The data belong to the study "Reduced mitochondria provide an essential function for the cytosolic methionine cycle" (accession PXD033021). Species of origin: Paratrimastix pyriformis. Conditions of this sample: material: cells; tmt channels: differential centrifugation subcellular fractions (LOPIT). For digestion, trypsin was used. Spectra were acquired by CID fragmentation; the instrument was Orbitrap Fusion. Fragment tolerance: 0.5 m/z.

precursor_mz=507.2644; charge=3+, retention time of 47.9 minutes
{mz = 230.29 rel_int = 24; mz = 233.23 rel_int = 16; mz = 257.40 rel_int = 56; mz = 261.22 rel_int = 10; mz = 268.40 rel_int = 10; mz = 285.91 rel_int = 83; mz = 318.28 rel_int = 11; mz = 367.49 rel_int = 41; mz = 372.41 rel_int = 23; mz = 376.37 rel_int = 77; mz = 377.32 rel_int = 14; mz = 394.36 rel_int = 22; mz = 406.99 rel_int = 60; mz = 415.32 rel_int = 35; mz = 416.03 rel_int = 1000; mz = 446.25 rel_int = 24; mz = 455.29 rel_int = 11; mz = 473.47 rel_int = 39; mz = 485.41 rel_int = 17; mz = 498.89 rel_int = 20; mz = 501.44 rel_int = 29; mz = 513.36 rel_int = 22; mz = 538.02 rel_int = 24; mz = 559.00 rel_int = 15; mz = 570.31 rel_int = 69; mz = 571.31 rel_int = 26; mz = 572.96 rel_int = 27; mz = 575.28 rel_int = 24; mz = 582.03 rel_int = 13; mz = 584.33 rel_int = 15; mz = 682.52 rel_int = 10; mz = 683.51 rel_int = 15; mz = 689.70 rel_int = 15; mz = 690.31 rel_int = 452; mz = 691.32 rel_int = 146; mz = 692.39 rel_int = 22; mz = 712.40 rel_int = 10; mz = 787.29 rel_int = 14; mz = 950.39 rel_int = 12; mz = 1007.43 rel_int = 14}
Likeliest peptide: [+229.1629]-TDEDPYGHK[+229.1629]
Confidence in the match: 99%
Alternative assignments: nothing close
PTMs: a TMT 6/10/11-plex tag on the N-terminus and a TMT 6/10/11-plex tag on K9 | Molecular formula: C61[13C]8H104N14[15N]2O22 | Calculated monoisotopic mass: 1518.7720 Da | Mass error: -0.4 ppm | Share of listed intensity explained: 86% | Protein match: N-terminal acetyltransferase A complex auxiliary subunit NAA15 (PAPYR_9584, A0ABQ8UAQ7) | Residues: 709-717
Assigned peaks: 257.40 y2++, 285.91 y3++, 367.49 y4++, 376.37 y1+, 377.32 y1+ M+1, 394.36 b5++, 416.03 y5++, 446.25 b2+, 473.47 y6++, 501.44 p-H2O+++, 513.36 y2+, 538.02 y7++, 570.31 y3+, 571.31 y3+ M+1, 572.96 b8++, 575.28 b3+, 690.31 b4+, 691.32 b4+ M+1, 950.39 b6+, 1007.43 b7+